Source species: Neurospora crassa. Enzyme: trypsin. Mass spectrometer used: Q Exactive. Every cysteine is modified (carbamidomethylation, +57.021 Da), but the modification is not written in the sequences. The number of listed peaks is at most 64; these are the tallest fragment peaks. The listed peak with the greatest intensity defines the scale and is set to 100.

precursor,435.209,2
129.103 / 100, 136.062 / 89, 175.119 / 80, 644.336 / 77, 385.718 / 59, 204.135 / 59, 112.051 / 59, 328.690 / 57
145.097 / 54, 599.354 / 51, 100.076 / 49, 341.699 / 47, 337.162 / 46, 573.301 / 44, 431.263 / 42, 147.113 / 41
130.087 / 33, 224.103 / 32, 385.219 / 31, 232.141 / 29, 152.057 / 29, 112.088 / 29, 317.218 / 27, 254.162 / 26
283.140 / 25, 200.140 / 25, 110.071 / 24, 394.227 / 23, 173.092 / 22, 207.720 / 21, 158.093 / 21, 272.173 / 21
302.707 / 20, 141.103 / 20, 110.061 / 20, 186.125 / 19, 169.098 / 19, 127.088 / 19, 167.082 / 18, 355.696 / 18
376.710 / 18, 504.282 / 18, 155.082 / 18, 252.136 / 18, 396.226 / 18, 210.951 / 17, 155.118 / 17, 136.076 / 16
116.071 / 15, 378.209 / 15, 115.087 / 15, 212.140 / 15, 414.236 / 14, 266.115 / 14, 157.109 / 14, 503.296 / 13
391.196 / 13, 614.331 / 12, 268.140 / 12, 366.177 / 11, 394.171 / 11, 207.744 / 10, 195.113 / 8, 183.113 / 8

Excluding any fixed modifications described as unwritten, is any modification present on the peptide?
Yep: phosphorylation on S3.

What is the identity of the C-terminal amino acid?
The residue is lysine (K).

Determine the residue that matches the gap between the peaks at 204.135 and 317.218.
The residue mass of leucine or isoleucine (L/I) is 113.084, which matches the gap of 113.083.

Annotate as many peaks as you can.
147.113 y1 | 204.135 y2 | 317.218 y3 | 431.263 y4 | 173.092 b2 | 129.103 y1-H2O | 130.087 y1-NH3 | 186.125 y2-H2O | 414.236 y4-NH3 | 599.354 y6-H3PO4 | 155.082 b2-H2O | 145.097 a2

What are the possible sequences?
* ATS(ph)VNLGK - 95%

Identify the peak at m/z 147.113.
m/z 147.113 = y1; the last residue (K), charge 1+.

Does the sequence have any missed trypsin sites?
No.